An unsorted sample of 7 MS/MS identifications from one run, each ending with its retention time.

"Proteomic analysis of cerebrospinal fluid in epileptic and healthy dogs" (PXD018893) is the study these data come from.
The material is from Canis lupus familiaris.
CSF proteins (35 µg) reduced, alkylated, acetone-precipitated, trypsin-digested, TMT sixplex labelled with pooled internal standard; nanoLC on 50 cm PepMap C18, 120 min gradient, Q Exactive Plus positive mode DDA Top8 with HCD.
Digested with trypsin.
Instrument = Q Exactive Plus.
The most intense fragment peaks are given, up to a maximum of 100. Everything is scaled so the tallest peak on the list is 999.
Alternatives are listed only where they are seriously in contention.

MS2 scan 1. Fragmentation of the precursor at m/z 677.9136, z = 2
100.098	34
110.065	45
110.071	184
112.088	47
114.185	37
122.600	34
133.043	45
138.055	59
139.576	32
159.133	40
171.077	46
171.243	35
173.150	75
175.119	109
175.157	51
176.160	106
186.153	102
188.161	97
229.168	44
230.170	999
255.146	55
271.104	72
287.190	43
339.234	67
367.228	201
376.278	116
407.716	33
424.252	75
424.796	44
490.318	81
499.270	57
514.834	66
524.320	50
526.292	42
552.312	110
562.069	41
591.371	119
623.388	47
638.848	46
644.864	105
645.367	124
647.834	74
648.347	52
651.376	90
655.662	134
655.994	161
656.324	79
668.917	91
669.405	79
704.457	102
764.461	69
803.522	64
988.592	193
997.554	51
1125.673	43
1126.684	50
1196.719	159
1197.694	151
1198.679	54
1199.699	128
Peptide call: [+229.1629]-HGQVLTNK[+229.1629]
How sure: confident, 99%
Marked peaks: y1 +K[+229.1629] (376.278) | y2 +N (490.318) | y3 +T (591.371) | y4 +L (704.457) | y5 +V (803.522) | y7 +GQ (988.592) | b1 +[+229.1629]-H (367.228) | b2 +G (424.252) | b3 +Q (552.312) | b4 +V (651.376) | b5 +L (764.461) | a1 (339.234) | a3 (524.320) | a4 (623.388) | prec-H2O^2+ (668.917) | prec-NH3^2+ (669.405) | H immonium (110.071) | whole tag (230.170)
Retention time: 47.3 min

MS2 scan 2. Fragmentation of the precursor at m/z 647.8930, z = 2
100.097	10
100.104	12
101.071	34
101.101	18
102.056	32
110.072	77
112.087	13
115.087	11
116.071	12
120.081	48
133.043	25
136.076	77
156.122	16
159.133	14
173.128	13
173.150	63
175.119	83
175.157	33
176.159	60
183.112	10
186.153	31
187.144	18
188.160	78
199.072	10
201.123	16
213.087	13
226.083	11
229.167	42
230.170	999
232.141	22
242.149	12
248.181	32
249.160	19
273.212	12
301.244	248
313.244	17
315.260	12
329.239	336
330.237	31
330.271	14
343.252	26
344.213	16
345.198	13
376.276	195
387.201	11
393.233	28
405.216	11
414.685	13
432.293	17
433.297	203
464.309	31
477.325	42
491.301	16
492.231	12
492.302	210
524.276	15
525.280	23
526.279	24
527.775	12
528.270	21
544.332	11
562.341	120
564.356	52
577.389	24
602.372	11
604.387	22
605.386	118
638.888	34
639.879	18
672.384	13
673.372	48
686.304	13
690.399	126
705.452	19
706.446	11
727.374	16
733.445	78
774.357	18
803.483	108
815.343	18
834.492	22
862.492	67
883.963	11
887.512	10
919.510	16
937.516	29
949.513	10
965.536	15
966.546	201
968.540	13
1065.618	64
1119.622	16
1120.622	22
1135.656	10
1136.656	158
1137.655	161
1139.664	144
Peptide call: [+229.1629]-VYLQEGK[+229.1629]
How sure: confident, 99%
Marked peaks: y1 +K[+229.1629] (376.276) | y2 +G (433.297) | y3 +E (562.341) | y4 +Q (690.399) | y5 +L (803.483) | y6 +Y (966.546) | b1 +[+229.1629]-V (329.239) | b2 +Y (492.302) | b3 +L (605.386) | b4 +Q (733.445) | b5 +E (862.492) | b6 +G (919.510) | y3-H2O (544.332) | y4-H2O (672.384) | y4-NH3 (673.372) | y6-NH3 (949.513) | a1 (301.244) | a2 (464.309) | a3 (577.389) | a4 (705.452) | a5 (834.492) | prec-H2O^2+ (638.888) | int(LQ) (242.149) | int(YLQ) (405.216) | Q immonium (101.071) | E immonium (102.056) | Y immonium (136.076) | whole tag (230.170)
Retention time: 69.4 min

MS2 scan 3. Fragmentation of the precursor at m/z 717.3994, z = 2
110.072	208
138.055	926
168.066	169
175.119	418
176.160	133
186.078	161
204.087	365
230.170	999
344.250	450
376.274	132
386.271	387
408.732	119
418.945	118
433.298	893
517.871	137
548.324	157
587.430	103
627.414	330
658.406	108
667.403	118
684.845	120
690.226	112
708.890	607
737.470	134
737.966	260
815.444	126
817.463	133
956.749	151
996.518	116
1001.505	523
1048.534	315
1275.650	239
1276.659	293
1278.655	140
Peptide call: [+229.1629]-RPVC[+57.0215]GSN[+0.9840]GK[+229.1629]
How sure: confident, 99%
Marked peaks: y1 +K[+229.1629] (376.274) | y2 +G (433.298) | y3 +N[+0.9840] (548.324) | y8 (1048.534) | b1 +[+229.1629]-R (386.271) | b7 (1001.505) | prec-NH3^2+ (708.890) | whole tag (230.170)
Retention time: 42.4 min

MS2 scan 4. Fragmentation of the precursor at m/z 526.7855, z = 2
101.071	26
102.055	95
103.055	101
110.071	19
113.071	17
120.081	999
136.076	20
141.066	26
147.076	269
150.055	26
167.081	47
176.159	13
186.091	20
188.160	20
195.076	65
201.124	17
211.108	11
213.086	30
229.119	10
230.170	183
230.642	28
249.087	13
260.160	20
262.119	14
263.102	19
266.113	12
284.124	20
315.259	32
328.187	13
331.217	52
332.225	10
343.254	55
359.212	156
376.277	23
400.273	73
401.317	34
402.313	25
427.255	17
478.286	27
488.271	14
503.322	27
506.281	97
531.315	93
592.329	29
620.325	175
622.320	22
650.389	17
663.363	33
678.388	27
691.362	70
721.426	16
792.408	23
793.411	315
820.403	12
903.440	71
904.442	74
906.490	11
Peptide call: [+229.1629]-LGMFDIQ
How sure: fairly confident, 95%
Marked peaks: y1 +Q (147.076) | y2 +I (260.160) | b1 +[+229.1629]-L (343.254) | b2 +G (400.273) | b3 +M (531.315) | b4 +F (678.388) | b5 +D (793.411) | b6 +I (906.490) | a1 (315.259) | a3 (503.322) | a4 (650.389) | int(DI-CO) (201.124) | int(DI) (229.119) | int(FD) (263.102) | Q immonium (101.071) | F immonium (120.081) | whole tag (230.170)
Retention time: 111.5 min

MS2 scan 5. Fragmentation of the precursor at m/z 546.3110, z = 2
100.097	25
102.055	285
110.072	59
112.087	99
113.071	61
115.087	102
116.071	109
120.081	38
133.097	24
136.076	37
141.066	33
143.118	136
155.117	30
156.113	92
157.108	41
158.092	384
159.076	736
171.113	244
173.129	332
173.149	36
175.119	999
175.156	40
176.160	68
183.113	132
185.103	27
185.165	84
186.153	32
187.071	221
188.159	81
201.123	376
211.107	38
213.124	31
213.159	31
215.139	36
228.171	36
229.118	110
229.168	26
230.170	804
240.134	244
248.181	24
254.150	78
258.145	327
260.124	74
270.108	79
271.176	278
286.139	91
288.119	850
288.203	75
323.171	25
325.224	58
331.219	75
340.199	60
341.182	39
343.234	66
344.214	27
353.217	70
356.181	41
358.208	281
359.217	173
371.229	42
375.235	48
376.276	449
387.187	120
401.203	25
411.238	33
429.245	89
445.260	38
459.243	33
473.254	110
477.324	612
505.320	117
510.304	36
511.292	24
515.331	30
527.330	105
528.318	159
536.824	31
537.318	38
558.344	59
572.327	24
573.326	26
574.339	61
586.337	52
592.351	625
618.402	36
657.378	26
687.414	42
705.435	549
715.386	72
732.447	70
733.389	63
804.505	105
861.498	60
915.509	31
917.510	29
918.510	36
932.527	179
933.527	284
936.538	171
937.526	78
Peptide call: TGEVLDTK[+229.1629]
How sure: confident, 99%
Marked peaks: y1 +K[+229.1629] (376.276) | y2 +T (477.324) | y3 +D (592.351) | y4 +L (705.435) | y4^2+ (353.217) | y5 +V (804.505) | b2 +TG (159.076) | b3 +E (288.119) | b4 +V (387.187) | y3-H2O (574.339) | y4-H2O^2+ (344.214) | b2-H2O (141.066) | b3-H2O (270.108) | a3 (260.124) | int(GEV) (286.139) | E immonium (102.055) | whole tag (230.170)
Retention time: 53.6 min

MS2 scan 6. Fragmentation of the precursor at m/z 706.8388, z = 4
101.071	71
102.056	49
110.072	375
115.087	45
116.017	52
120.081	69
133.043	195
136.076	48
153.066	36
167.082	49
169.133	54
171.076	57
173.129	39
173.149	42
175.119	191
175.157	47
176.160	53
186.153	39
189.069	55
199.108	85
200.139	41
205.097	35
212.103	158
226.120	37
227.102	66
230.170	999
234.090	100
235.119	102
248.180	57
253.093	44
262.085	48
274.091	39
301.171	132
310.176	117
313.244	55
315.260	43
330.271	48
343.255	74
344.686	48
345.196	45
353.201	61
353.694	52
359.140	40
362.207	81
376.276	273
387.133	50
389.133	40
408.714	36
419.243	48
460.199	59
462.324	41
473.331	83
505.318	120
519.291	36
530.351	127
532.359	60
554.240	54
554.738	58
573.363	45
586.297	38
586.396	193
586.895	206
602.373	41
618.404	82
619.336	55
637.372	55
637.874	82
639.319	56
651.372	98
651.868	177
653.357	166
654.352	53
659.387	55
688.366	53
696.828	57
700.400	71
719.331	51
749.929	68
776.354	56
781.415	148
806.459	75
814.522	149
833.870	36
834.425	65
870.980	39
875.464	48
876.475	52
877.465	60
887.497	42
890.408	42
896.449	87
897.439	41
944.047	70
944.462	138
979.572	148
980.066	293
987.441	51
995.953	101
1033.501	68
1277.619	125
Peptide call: C[+57.0215]TK[+229.1629]SQPNLDNC[+57.0215]PFHDQPHLMR
How sure: confident, 99%
Marked peaks: y1 +R (175.119) | y3 +LM (419.243) | y5 +PH (653.357) | y6 +Q (781.415) | y7 +D (896.449) | y8 +H (1033.501) | y10 +PF (1277.619) | y10^2+ (639.319) | y11^2+ +C[+57.0215] (719.331) | y12^2+ +N (776.354) | y13^2+ +D (833.870) | y14^2+ +L (890.408) | y16^2+ +PN (995.953) | b2 +C[+57.0215]T (262.085) | b3 +K[+229.1629] (619.336) | b3^2+ (310.176) | b4^2+ +S (353.694) | b5 +Q (834.425) | y16-NH3^2+ (987.441) | b3-H2O^2+ (301.171) | b4-H2O (688.366) | b4-H2O^2+ (344.686) | b5-H2O^2+ (408.714) | a1 (133.043) | a2 (234.090) | Q immonium (101.071) | H immonium (110.072) | F immonium (120.081) | whole tag (230.170)
Retention time: 66.4 min

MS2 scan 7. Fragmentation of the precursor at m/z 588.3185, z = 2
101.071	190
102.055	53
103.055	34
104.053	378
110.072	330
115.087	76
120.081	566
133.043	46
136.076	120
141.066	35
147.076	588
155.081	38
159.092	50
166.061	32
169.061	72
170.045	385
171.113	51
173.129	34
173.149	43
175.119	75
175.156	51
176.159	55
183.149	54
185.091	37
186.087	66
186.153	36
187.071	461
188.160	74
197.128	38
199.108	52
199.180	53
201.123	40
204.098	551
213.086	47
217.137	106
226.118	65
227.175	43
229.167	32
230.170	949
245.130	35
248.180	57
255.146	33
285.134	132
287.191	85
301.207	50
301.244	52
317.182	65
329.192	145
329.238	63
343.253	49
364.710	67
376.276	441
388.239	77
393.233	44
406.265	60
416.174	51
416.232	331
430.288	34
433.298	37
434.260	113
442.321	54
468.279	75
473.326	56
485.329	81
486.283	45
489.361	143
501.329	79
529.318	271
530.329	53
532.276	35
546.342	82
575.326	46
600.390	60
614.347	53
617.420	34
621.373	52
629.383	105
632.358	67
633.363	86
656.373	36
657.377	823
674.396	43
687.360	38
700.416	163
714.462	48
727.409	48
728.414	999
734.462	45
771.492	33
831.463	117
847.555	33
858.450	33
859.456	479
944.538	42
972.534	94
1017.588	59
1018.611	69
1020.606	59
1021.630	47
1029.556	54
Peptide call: [+229.1629]-GELQAMLGQ
How sure: confident, 99%
Marked peaks: y1 +Q (147.076) | y2 +G (204.098) | y3 +L (317.182) | b1 +[+229.1629]-G (287.191) | b2 +E (416.232) | b3 +L (529.318) | b4 +Q (657.377) | b5 +A (728.414) | b6 +M (859.456) | b7 +L (972.534) | b8 +G (1029.556) | y2-H2O (186.087) | y2-NH3 (187.071) | a2 (388.239) | a3 (501.329) | a4 (629.383) | a5 (700.416) | a6 (831.463) | a7 (944.538) | int(LG) (171.113) | int(ML-CO) (217.137) | int(ML) (245.130) | Q immonium (101.071) | E immonium (102.055) | M immonium (104.053) | whole tag (230.170)
Retention time: 96.7 min